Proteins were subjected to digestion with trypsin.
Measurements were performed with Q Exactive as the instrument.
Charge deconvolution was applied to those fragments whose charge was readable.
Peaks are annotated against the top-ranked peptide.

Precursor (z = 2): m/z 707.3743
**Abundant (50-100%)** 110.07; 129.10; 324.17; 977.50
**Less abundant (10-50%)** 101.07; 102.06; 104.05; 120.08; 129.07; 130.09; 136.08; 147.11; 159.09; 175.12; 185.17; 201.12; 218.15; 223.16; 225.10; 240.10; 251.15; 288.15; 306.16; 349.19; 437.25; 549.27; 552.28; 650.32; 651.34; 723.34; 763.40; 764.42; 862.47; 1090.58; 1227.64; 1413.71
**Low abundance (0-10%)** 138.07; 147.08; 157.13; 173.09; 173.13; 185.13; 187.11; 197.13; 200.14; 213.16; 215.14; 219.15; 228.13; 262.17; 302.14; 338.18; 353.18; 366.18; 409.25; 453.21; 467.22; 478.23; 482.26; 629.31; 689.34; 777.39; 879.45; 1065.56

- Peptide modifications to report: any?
  No modification to report.

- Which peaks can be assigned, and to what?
  147.11 y1, 218.15 y2, 349.19 y3, 478.23 y4, 549.27 y5, 650.32 y6, 763.40 y7, 862.47 y8, 977.50 y9, 1090.58 y10, 1227.64 y11, 187.11 b2, 324.17 b3, 437.25 b4, 552.28 b5, 651.34 b6, 1065.56 b10, 129.10 y1-H2O, 130.09 y1-NH3, 200.14 y2-H2O, 201.12 y2-NH3, 306.16 b3-H2O, 409.25 a4, 173.09 TA internal, 185.17 VI-CO internal, 197.13 IT-H2O internal, 213.16 VI internal, 215.14 IT internal, 223.16 HI-CO internal, 225.10 SH internal, 251.15 HI internal, 302.14 TAE internal, 338.18 SHI internal, 366.18 HID internal, 453.21 SHID internal, 102.06 immonium E, 104.05 immonium M, 110.07 immonium H

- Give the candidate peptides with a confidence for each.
  1. VSHIDVITAEMAK (very strong)

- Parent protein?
  Structural maintenance of chromosomes protein 3 (SMC3, Q9UQE7), residues 1195 to 1207.

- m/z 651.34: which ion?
  At m/z 651.34 the ion is b6, which denotes the first 6 residues (VSHIDV), charge 1+.